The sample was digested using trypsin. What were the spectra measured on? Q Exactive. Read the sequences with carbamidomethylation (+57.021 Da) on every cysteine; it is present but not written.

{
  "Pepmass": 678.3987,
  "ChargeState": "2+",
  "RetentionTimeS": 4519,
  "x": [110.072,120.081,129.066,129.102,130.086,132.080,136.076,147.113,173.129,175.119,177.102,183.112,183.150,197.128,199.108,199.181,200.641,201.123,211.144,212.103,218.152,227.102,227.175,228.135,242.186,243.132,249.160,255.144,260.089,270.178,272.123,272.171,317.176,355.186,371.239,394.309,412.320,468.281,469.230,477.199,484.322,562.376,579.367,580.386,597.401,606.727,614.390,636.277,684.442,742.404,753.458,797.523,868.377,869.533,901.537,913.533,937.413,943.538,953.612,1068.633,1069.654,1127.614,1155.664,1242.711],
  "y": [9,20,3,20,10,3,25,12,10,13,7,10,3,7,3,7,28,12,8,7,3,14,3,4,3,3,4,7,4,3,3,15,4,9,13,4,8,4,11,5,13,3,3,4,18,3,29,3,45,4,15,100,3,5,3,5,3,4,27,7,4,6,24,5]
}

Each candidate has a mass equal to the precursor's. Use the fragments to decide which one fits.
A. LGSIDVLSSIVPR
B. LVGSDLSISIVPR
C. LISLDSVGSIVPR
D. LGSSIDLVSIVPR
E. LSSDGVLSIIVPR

Candidate E.

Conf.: 99%
Fragment matches: y7 at 797.523; y6 at 684.442; y9 at 953.612; y11 at 1155.664; y5 at 597.401; y2 at 272.171; y3 at 371.239; y4 at 484.322; y1 at 175.119; b2 at 201.123; a2 at 173.129; b2-H2O at 183.112; int. II-CO at 199.181; y10 at 1068.633; y2-NH3 at 255.144; int. VP at 197.128; y12 at 1242.711; y5-NH3 at 580.386; int. SDG at 260.089; int. GVL at 270.178; int. II at 227.175; int. DGV at 272.123